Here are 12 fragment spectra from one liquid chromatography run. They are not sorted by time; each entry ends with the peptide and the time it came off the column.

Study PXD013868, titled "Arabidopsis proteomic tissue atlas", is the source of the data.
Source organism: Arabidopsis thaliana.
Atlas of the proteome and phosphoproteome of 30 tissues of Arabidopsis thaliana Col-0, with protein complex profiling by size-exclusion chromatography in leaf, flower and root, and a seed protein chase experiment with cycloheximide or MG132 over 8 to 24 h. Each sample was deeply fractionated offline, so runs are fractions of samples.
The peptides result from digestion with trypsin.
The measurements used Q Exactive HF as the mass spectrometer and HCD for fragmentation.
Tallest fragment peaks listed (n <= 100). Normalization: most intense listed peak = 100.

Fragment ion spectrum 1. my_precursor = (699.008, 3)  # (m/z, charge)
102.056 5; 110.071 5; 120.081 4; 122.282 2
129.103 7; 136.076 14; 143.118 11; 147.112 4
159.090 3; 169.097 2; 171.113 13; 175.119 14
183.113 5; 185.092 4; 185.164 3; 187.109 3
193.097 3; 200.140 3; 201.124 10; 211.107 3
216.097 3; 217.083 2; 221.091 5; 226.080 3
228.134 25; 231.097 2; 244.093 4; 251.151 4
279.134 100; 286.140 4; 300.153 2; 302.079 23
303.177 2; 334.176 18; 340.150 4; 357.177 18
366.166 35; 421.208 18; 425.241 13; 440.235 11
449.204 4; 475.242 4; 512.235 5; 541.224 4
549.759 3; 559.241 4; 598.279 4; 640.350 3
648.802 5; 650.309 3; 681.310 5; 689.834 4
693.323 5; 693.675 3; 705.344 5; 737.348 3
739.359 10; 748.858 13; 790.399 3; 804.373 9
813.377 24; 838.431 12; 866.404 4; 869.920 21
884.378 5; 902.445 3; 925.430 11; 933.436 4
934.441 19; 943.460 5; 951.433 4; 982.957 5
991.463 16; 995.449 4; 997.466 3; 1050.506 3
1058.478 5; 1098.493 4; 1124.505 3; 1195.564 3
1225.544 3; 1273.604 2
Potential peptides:
  INELESLTHDSSETVHQR 99%
Fragment matches: 102.056 [imm(E)] | 110.071 [imm(H)] | 175.119 [y1] | 200.140 [a2] | 211.107 [b2-NH3] | 228.134 [b2] | 303.177 [y2] | 340.150 [b3-NH3] | 357.177 [b3] | 440.235 [y3] | 598.279 [y10^2+] | 640.350 [y5] | 648.802 [y11^2+] | 693.323 [parent-NH3^3+] | 705.344 [y12^2+] | 748.858 [y13^2+] | 804.373 [y14-H2O^2+] | 813.377 [y14^2+] | 869.920 [y15^2+] | 934.441 [y16^2+] | 943.460 [y8] | 982.957 [y17-NH3^2+] | 991.463 [y17^2+] | 1058.478 [y9]
Retention time: 59.1 min

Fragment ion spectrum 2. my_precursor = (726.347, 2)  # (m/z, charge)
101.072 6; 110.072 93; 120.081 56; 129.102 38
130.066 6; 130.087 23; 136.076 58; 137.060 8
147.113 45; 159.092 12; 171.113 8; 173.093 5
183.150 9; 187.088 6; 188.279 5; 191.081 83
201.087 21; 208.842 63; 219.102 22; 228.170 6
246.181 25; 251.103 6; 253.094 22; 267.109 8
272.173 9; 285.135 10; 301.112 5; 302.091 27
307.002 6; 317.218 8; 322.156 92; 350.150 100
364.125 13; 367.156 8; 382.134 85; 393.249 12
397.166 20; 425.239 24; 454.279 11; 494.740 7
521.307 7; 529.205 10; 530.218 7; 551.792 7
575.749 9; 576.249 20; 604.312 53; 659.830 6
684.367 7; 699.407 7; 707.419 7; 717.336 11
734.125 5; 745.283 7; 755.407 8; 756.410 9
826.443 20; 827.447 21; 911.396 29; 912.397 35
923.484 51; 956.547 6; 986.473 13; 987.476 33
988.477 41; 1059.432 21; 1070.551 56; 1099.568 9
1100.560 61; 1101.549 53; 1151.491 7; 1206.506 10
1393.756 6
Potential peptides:
  DEHFTDSVQFVK 99%
Fragment matches: 101.072 [imm(Q)] | 110.072 [imm(H)] | 120.081 [imm(F)] | 129.102 [y1-H2O] | 130.087 [y1-NH3] | 147.113 [y1] | 228.170 [y2-H2O] | 246.181 [y2] | 364.125 [b3-H2O] | 382.134 [b3] | 393.249 [y3] | 521.307 [y4] | 529.205 [b4] | 530.218 [b9^2+] | 604.312 [y10^2+] | 659.830 [y11-H2O^2+] | 707.419 [y6] | 717.336 [parent-H2O^2+] | 745.283 [b6] | 923.484 [y8] | 1059.432 [b9] | 1070.551 [y9] | 1206.506 [b10]
Retention time: 65.3 min

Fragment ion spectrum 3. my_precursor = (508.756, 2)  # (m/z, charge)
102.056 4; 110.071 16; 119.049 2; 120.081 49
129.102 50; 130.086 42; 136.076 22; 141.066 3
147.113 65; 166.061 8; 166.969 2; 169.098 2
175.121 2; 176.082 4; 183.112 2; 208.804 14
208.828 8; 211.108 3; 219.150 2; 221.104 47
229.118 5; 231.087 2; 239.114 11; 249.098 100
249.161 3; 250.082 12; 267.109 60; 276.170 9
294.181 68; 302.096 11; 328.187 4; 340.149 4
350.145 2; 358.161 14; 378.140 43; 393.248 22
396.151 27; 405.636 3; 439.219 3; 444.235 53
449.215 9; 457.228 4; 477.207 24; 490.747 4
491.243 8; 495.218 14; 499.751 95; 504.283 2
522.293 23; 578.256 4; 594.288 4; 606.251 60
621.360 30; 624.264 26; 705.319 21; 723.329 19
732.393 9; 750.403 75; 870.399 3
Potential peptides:
  EHEVEVFK 99%
Fragment matches: 102.056 [a1] | 110.071 [imm(H)] | 120.081 [imm(F)] | 129.102 [y1-H2O] | 130.086 [y1-NH3] | 147.113 [y1] | 211.108 [int(EV-H2O)] | 229.118 [int(EV)] | 239.114 [a2] | 249.098 [b2-H2O] | 267.109 [b2] | 276.170 [y2-H2O] | 294.181 [y2] | 328.187 [int(VEV)] | 340.149 [int(EVE-H2O)] | 358.161 [int(EVE)] | 378.140 [b3-H2O] | 393.248 [y3] | 396.151 [b3] | 444.235 [y7^2+] | 457.228 [int(EVEV)] | 477.207 [b4-H2O] | 495.218 [b4] | 499.751 [parent-H2O^2+] | 504.283 [y4-H2O] | 522.293 [y4] | 606.251 [b5-H2O] | 621.360 [y5] | 624.264 [b5] | 705.319 [b6-H2O] | 723.329 [b6] | 732.393 [y6-H2O] | 750.403 [y6] | 870.399 [b7]
Retention time: 38.8 min

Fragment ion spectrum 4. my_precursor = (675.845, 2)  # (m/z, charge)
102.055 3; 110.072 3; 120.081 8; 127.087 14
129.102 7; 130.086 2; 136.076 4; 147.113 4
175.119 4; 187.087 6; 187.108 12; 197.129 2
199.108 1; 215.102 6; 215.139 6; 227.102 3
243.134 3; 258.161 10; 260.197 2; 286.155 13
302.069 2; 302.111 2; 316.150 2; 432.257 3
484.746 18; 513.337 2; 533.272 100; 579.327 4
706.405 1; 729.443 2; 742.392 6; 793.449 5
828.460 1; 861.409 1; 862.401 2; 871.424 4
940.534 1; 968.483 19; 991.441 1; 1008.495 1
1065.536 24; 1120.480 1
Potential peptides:
  VWPPEYFGSLR 99%
Fragment matches: 102.055 [imm(E)] | 120.081 [imm(F)] | 136.076 [imm(Y)] | 175.119 [y1] | 199.108 [int(PE-CO)] | 227.102 [int(PE)] | 258.161 [a2] | 286.155 [b2] | 432.257 [y4] | 484.746 [y8^2+] | 533.272 [y9^2+] | 579.327 [y5] | 742.392 [y6] | 871.424 [y7] | 968.483 [y8] | 1065.536 [y9]
Retention time: 92.1 min

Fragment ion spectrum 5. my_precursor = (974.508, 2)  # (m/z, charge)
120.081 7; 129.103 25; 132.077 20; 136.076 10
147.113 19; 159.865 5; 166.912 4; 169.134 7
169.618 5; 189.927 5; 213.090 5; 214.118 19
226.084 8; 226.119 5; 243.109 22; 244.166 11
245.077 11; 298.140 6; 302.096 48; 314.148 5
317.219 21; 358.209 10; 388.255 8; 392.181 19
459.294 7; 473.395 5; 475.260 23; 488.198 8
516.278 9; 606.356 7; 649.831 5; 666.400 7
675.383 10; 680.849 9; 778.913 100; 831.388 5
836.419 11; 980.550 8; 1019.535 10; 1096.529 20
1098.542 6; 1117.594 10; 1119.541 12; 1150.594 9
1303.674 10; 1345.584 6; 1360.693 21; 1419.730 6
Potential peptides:
  LYDPVGGEHFNIFAAGLK 90%
Fragment matches: 120.081 [imm(F)] | 129.103 [y1-H2O] | 136.076 [imm(Y)] | 147.113 [y1] | 214.118 [int(VGG)] | 317.219 [y3] | 388.255 [y4] | 392.181 [b3] | 459.294 [y5] | 606.356 [y6] | 680.849 [y13^2+] | 778.913 [y15^2+] | 831.388 [b8] | 836.419 [y16^2+] | 980.550 [y9] | 1117.594 [y10] | 1303.674 [y12] | 1360.693 [y13]
Retention time: 96.7 min

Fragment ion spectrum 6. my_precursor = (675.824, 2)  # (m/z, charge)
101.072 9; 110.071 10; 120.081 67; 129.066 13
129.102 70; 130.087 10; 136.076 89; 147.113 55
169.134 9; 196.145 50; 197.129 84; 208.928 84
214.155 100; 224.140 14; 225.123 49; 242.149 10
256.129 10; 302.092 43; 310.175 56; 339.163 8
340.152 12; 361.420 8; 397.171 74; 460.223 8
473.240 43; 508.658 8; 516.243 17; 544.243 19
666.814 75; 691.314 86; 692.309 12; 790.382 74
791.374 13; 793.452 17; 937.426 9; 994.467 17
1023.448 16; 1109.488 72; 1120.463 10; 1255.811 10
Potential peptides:
  QIDGFVSMYYK 99%
Fragment matches: 101.072 [a1] | 120.081 [imm(F)] | 129.102 [y1-H2O] | 130.087 [y1-NH3] | 136.076 [imm(Y)] | 147.113 [y1] | 214.155 [a2] | 224.140 [b2-H2O] | 225.123 [b2-NH3] | 242.149 [b2] | 310.175 [y2] | 339.163 [b3-H2O] | 340.152 [b3-NH3] | 397.171 [b4-NH3] | 460.223 [y7-H2O^2+] | 473.240 [y3] | 544.243 [b5-NH3] | 666.814 [parent-H2O^2+] | 691.314 [y5] | 790.382 [y6] | 994.467 [y8] | 1023.448 [b9-H2O] | 1109.488 [y9]
Retention time: 81.5 min

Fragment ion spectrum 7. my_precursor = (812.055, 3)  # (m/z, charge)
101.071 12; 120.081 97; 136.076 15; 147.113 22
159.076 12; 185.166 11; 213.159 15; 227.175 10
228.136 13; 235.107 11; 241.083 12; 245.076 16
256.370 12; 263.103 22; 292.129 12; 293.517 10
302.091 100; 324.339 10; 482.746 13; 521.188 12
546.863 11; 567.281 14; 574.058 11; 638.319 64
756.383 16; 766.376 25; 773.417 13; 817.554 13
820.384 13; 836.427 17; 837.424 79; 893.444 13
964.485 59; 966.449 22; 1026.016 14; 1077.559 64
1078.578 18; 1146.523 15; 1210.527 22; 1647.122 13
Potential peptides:
  ASGEGAHILQIFDEEAQAM(+15.99)SSVK 99%
Fragment matches: 101.071 [imm(Q)] | 120.081 [imm(F)] | 147.113 [y1] | 159.076 [b2] | 227.175 [int(IL)] | 235.107 [int(FD-CO)] | 245.076 [int(DE)] | 263.103 [int(FD)] | 482.746 [b10^2+] | 521.188 [int(FDEE)] | 567.281 [y5] | 638.319 [y6] | 766.376 [y7] | 773.417 [y8-CH4SO] | 820.384 [y8-NH3] | 836.427 [b9] | 964.485 [b10] | 966.449 [y9] | 1146.523 [y11-CH4SO] | 1210.527 [y11]
Retention time: 111.3 min

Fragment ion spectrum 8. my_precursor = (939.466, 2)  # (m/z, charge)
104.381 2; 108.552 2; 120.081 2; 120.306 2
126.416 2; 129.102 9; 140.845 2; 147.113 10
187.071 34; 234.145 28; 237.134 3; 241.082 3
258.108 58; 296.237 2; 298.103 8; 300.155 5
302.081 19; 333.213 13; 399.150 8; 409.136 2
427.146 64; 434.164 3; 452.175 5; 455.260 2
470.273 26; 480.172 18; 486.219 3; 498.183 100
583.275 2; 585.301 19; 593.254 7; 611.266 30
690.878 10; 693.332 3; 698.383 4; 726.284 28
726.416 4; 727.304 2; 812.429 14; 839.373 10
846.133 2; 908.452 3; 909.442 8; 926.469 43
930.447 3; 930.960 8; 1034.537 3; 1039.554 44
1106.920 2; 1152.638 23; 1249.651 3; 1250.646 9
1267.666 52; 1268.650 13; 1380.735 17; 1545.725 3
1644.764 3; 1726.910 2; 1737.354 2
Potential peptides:
  (-17.03)-QEGEALDLLNNLDHVSK 99%
Fragment matches: 129.102 [y1-H2O] | 147.113 [y1] | 187.071 [int(EG)] | 234.145 [y2] | 237.134 [int(HV)] | 241.082 [b2] | 258.108 [int(GEA)] | 298.103 [b3] | 300.155 [int(ALD)] | 333.213 [y3] | 399.150 [a4] | 409.136 [b4-H2O] | 427.146 [b4] | 455.260 [int(LLNN)] | 470.273 [y4] | 480.172 [b5-H2O] | 498.183 [b5] | 583.275 [a6] | 585.301 [y5] | 593.254 [b6-H2O] | 611.266 [b6] | 690.878 [y12^2+] | 698.383 [y6] | 812.429 [y7] | 839.373 [b8] | 908.452 [y8-H2O] | 909.442 [y8-NH3] | 926.469 [y8] | 930.960 [parent-NH3^2+] | 1039.554 [y9] | 1152.638 [y10] | 1249.651 [y11-H2O] | 1250.646 [y11-NH3] | 1267.666 [y11] | 1545.725 [b14]
Retention time: 108.3 min

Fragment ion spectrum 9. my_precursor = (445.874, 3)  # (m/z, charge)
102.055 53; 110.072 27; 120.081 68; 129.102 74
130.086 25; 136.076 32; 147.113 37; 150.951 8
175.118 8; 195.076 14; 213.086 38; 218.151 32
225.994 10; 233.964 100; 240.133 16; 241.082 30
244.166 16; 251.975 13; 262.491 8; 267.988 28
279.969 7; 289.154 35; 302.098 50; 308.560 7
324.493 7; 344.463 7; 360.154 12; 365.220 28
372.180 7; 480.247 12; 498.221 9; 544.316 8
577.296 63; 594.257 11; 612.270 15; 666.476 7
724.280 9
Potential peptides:
  EEEKNEPDFAK 99%
Fragment matches: 102.055 [a1] | 120.081 [imm(F)] | 129.102 [y1-H2O] | 130.086 [y1-NH3] | 147.113 [y1] | 213.086 [int(PD)] | 218.151 [y2] | 241.082 [b2-H2O] | 289.154 [y5^2+] | 360.154 [int(PDF)] | 365.220 [y3] | 480.247 [y4] | 498.221 [b4-H2O] | 577.296 [y5] | 612.270 [b5-H2O]
Retention time: 28.5 min

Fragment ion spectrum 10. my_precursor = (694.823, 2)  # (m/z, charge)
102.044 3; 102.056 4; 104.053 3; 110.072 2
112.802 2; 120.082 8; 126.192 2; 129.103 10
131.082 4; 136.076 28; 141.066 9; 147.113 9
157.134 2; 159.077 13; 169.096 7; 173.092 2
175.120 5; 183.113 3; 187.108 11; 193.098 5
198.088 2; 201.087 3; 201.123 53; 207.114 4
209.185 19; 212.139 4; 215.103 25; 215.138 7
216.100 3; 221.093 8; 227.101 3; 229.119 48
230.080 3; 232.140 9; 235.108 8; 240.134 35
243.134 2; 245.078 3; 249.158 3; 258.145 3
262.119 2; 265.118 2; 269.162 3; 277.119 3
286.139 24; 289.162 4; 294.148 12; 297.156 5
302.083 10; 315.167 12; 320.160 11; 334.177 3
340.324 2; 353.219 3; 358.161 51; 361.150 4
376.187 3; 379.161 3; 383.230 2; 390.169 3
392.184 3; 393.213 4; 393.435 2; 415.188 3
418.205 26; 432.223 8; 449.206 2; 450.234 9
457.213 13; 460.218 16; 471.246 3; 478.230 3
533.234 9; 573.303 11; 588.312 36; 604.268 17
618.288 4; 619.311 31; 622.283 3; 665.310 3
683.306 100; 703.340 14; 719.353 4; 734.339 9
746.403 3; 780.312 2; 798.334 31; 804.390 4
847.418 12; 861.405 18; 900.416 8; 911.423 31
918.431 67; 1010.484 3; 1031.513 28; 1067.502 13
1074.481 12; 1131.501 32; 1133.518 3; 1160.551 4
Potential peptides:
  GTVGYLDPEYM(+15.99)K 99%
Fragment matches: 102.056 [imm(E)] | 104.053 [imm(M)] | 129.103 [y1-H2O] | 131.082 [a2] | 136.076 [imm(Y)] | 141.066 [b2-H2O] | 147.113 [y1] | 159.077 [b2] | 240.134 [b3-H2O] | 258.145 [b3] | 277.119 [y2-NH3] | 294.148 [y2] | 297.156 [b4-H2O] | 315.167 [b4] | 320.160 [int(VGY)] | 334.177 [int(GYL)] | 390.169 [int(PEY)] | 392.184 [int(YLD)] | 393.213 [y3-CH4SO] | 449.206 [int(GYLD)] | 450.234 [a5] | 457.213 [y3] | 460.218 [b5-H2O] | 478.230 [b5] | 573.303 [b6-H2O] | 619.311 [y5-CH4SO] | 683.306 [y5] | 734.339 [y6-CH4SO] | 798.334 [y6] | 847.418 [y7-CH4SO] | 911.423 [y7] | 1010.484 [y8-CH4SO] | 1067.502 [y9-CH4SO] | 1074.481 [y8] | 1131.501 [y9]
Probably co-isolated: DLEIGGTVADGEGR [z=2] - 175.120 [y1] | 229.119 [b2] | 232.140 [y2] | 358.161 [b3] | 418.205 [y4] | 471.246 [b4] | 533.234 [y5] | 604.268 [y6] | 703.340 [y7] | 804.390 [y8] | 861.405 [y9] | 918.431 [y10] | 1031.513 [y11] | 1160.551 [y12]
Retention time: 59.3 min

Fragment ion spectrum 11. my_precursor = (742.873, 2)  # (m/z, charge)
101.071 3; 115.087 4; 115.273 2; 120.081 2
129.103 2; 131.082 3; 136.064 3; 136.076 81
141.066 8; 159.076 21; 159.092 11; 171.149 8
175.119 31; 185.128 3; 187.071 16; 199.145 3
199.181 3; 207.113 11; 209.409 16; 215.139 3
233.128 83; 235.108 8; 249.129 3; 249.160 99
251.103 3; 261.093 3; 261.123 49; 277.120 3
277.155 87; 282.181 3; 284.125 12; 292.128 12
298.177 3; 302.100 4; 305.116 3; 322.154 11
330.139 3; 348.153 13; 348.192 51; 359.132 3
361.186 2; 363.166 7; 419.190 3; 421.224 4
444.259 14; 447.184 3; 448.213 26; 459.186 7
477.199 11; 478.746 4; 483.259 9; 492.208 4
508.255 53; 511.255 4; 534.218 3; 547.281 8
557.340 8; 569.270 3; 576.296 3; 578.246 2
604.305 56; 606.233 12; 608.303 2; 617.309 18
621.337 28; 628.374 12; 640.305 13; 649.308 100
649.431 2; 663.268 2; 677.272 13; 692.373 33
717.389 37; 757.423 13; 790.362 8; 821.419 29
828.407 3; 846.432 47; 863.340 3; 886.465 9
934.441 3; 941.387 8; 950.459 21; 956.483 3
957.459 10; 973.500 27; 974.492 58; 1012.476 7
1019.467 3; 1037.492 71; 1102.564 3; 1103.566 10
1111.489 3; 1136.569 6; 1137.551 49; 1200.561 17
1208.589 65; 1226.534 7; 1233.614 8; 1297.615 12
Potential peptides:
  YLAYQELGVSADR 99%
Fragment matches: 101.071 [imm(Q)] | 131.082 [int(SA-CO)] | 136.076 [imm(Y)] | 141.066 [int(SA-H2O)] | 159.076 [int(SA)] | 175.119 [y1] | 185.128 [int(LA)] | 207.113 [int(AY-CO)] | 235.108 [int(AY)] | 249.160 [a2] | 277.155 [b2] | 292.128 [int(YQ)] | 348.192 [b3] | 361.186 [y3] | 363.166 [int(AYQ)] | 448.213 [y4] | 478.746 [y9-H2O^2+] | 483.259 [a4] | 492.208 [int(AYQE)] | 511.255 [b4] | 547.281 [y5] | 604.305 [y6] | 717.389 [y7] | 846.432 [y8] | 956.483 [y9-H2O] | 957.459 [y9-NH3] | 974.492 [y9] | 1137.551 [y10] | 1208.589 [y11]
Probably co-isolated: GEPYSEEAISVM(+15.99)R [z=2] - 187.071 [b2] | 284.125 [b3] | 322.154 [y2] | 421.224 [y3] | 447.184 [b4] | 508.255 [y4] | 534.218 [b5] | 621.337 [y5] | 692.373 [y6] | 821.419 [y7] | 863.340 [b8] | 950.459 [y8] | 1037.492 [y9] | 1200.561 [y10] | 1297.615 [y11]
Retention time: 69.7 min

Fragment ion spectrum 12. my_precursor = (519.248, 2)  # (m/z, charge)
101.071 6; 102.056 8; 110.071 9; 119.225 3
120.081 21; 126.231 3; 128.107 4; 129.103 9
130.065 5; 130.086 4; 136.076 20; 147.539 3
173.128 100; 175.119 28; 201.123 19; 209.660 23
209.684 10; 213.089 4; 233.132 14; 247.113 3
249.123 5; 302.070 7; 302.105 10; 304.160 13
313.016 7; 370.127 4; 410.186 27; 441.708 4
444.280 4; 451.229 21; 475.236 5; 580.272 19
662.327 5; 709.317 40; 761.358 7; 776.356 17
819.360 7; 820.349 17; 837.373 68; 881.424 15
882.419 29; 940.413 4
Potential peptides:
  SIQEEFER 99%
Fragment matches: 101.071 [imm(Q)] | 102.056 [imm(E)] | 120.081 [imm(F)] | 173.128 [a2] | 175.119 [y1] | 201.123 [b2] | 304.160 [y2] | 410.186 [y6-H2O^2+] | 451.229 [y3] | 580.272 [y4] | 709.317 [y5] | 819.360 [y6-H2O] | 820.349 [y6-NH3] | 837.373 [y6]
Retention time: 51.2 min